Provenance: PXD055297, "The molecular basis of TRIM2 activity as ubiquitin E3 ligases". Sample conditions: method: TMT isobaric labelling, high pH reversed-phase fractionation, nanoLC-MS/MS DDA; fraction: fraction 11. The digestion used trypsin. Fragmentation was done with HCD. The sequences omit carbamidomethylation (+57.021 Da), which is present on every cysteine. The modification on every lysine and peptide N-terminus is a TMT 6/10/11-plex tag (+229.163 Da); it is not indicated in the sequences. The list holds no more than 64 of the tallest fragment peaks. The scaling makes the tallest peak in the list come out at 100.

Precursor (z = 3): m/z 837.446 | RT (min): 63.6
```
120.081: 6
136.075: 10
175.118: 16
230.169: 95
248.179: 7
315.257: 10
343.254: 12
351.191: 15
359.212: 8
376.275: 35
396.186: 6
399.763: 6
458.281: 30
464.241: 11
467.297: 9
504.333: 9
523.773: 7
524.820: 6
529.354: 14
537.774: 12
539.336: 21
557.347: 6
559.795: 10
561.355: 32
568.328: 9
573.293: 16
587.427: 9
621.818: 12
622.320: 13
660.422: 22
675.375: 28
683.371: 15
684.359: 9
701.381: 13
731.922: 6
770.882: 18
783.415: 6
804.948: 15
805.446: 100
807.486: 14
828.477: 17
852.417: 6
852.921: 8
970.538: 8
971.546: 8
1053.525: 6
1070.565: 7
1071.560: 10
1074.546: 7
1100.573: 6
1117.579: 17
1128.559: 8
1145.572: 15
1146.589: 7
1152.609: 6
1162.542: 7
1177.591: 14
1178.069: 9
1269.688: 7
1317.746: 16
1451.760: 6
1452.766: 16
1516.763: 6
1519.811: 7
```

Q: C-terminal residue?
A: Lysine, written K.

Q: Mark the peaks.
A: 376.275 y1+, 504.333 y2+, 561.355 y3+, 660.422 y4+, 807.486 y5+, 683.371 y10++, 701.381 b4+, 351.191 b4++, 464.241 b6++, 1074.546 b7+, 537.774 b7++, 1145.572 b8+, 573.293 b8++, 621.818 b9++, 770.882 b12++, 852.417 b13++, 783.415 y12-H2O++, 684.359 b4-NH3+, 1128.559 b8-NH3+, 1117.579 a8+, 396.186 int(PPSN), 120.081 imm. F, 136.075 imm. Y, 230.169 whole tag, 622.320 b9++ iso1, 852.921 b13++ iso1

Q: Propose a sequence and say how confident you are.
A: AERDPEFAPPSNYFVGQK
Posterior probability: 90%